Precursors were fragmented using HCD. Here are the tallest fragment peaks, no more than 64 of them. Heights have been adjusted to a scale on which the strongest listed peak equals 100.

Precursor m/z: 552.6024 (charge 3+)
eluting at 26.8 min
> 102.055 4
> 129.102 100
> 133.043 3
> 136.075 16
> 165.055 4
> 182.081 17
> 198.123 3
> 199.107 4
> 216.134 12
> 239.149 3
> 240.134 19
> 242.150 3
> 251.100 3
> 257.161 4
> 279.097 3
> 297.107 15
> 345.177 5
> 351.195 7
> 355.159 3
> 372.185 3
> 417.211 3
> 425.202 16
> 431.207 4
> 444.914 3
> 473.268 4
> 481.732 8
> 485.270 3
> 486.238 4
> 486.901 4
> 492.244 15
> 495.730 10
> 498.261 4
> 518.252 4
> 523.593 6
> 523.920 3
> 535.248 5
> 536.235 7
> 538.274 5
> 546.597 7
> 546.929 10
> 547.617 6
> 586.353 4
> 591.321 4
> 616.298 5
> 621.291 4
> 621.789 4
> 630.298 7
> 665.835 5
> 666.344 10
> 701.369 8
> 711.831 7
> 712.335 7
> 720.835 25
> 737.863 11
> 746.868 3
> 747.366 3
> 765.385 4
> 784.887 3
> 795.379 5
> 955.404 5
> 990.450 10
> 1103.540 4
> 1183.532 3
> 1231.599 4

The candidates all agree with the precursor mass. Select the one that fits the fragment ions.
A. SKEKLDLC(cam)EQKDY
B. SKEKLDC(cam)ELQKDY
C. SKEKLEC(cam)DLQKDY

B = SKEKLDC(cam)ELQKDY. The b and y ion matches total 17 for A, 22 for B and 17 for C.

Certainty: 0.99
Explained peaks: 102.06: Imm-E, 133.04: Imm-C(cam), 136.08: Imm-Y, 182.08: y1+, 198.12: b2-H2O+, 199.11: b2-NH3+, 216.13: b2+, 242.15: int(LQ), 257.16: int(QK), 279.10: y2-H2O+, 297.11: y2+, 345.18: b3+, 351.20: b6++, 372.19: int(QKD), 425.20: y3+, 431.21: b7++, 473.27: b4+, 485.27: int(LQKD), 495.73: b8++, 523.59: y12+++, 535.25: y4-H2O+, 536.24: y4-NH3+, 546.60: p-H2O+++, 546.93: p-NH3+++, 586.35: b5+, 616.30: b10++, 666.34: y5+, 701.37: b6+, 711.83: y11-H2O++, 712.34: y11-NH3++, 720.84: y11++, 737.86: b12++, 784.89: y12++, 795.38: y6+, 955.40: y7+, 990.45: b8+, 1103.54: b9+, 1183.53: y9+, 1231.60: b10+